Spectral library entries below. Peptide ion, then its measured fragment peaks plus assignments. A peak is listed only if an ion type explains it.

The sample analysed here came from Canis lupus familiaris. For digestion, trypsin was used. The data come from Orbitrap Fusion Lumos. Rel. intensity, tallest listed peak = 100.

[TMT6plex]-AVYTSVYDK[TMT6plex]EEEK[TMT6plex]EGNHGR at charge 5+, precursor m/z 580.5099
• 110.071 4 "H immonium"
• 136.075 67 "Y immonium"
• 175.119 14 "y1"
• 230.170 52 "cleaved tag"
• 232.140 5 "y2"
• 273.212 11 "a1"
• 301.207 49 "b1"
• 369.200 6 "y3"
• 372.281 19 "a2"
• 400.276 100 "b2"
• 473.292 5 "DK[TMT6plex] internal"
• 535.343 11 "a3"
• 540.264 18 "y5"
• 563.340 66 "b3"
• 569.300 4 "y8-H2O++"
• 616.349 6 "K[TMT6plex]EE internal"
• 646.377 26 "b4-H2O"
• 664.387 25 "b4"
• 669.312 5 "y6"
• 723.425 5 "a5"
• 733.408 33 "b5-H2O"
• 751.420 27 "b5"
• 779.400 5 "y16+++"
• 1026.567 8 "y7"
• 1155.609 8 "y8"
• 1284.657 9 "y9"
• 1413.694 10 "y10"
• 1770.953 32 "y11"
• 1885.981 33 "y12"
• 2031.028 9 "y13-H2O"
• 2049.044 94 "y13"
• 2148.111 15 "y14"
• 2217.132 4 "y15-H2O"
• 2235.144 25 "y15"
Match confidence: 99%

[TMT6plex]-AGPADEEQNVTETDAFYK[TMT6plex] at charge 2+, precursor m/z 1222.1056
• 230.170 100 "cleaved tag"
• 273.212 25 "a1"
• 301.207 27 "b1"
• 358.228 21 "b2"
• 376.276 46 "y1"
• 539.339 50 "y2"
• 641.346 63 "b5"
• 686.408 29 "y3"
• 757.444 42 "y4"
• 770.391 23 "b6"
• 973.521 19 "y6"
• 1102.561 17 "y7"
• 1141.540 34 "b9"
• 1203.614 12 "y8"
Match confidence: 99%